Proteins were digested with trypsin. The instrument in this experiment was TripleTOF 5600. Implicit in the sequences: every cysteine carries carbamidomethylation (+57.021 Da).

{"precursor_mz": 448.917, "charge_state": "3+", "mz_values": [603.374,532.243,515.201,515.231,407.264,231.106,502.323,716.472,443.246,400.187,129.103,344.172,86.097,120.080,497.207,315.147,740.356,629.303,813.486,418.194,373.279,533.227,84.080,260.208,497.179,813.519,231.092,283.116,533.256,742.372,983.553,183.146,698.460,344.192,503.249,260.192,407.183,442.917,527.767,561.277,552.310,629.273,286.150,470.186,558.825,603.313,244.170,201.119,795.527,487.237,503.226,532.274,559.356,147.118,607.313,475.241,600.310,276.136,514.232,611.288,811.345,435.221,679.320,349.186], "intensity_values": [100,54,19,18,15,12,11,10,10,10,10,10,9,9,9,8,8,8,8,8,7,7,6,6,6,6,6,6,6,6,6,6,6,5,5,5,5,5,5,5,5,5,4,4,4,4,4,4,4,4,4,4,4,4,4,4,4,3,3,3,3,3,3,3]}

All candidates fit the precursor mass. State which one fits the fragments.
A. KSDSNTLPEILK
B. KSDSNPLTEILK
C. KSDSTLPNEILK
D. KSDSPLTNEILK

(B)
The counts of b and y ions that match are 6 for A, 9 for B, 3 for C and 3 for D.

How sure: 0.99
Identified fragments:
* 373.279 = y3
* 502.323 = y4
* 603.374 = y5
* 813.519 = y7
* 407.264 = y7 2+
* 418.194 = b4
* 532.243 = b5
* 315.147 = b6 2+
* 742.372 = b7
* 129.103 = y1-H2O
* 600.310 = y11-NH3 2+
* 400.187 = b4-H2O
* 514.232 = b5-H2O
* 515.201 = b5-NH3
* 611.288 = b6-H2O
* 442.917 = p-H2O 3+
* 443.246 = p-NH3 3+
* 84.080 = K-NH3 immonium
* 86.097 = L/I immonium